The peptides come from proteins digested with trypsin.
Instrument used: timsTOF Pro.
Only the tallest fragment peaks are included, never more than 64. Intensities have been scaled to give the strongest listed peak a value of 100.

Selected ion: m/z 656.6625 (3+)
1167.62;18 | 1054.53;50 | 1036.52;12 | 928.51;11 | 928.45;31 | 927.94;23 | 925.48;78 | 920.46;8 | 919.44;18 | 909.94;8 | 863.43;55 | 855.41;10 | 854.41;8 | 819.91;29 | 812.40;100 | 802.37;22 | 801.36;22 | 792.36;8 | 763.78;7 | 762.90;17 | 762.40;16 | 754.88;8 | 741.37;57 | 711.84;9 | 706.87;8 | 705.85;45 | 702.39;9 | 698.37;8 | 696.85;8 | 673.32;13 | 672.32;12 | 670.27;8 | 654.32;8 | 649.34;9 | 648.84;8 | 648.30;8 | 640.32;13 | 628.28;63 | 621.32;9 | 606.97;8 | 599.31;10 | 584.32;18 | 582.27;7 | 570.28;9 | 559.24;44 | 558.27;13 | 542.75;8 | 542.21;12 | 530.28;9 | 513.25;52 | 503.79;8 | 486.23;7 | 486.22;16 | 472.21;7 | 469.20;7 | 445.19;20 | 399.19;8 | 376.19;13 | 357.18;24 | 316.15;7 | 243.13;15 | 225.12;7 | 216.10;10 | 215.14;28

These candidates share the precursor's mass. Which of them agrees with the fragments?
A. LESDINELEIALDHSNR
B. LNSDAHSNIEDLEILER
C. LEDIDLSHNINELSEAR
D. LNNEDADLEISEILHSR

Choose A, LESDINELEIALDHSNR.

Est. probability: 99%
Fragment assignments: 376.19 (y3+), 513.25 (y4+), 628.28 (y5+), 741.37 (y6+), 812.40 (y7+), 925.48 (y8+), 1054.53 (y9+), 1167.62 (y10+), 584.32 (y10++), 648.84 (y11++), 705.85 (y12++), 762.40 (y13++), 819.91 (y14++), 863.43 (y15++), 927.94 (y16++), 243.13 (b2+), 445.19 (b4+), 558.27 (b5+), 672.32 (b6+), 801.36 (b7+), 1036.52 (y9-H2O+), 640.32 (y11-NH3++), 696.85 (y12-H2O++), 854.41 (y15-H2O++), 919.44 (y16-NH3++), 225.12 (b2-H2O+), 654.32 (b6-H2O+), 215.14 (a2+), 530.28 (a5+), 357.18 (INE internal), 472.21 (DINE internal), 486.22 (NELE internal), 649.34 (y11++ M+1), 762.90 (y13++ M+1), 802.37 (b7+ M+1), 928.45 (y16++ M+1)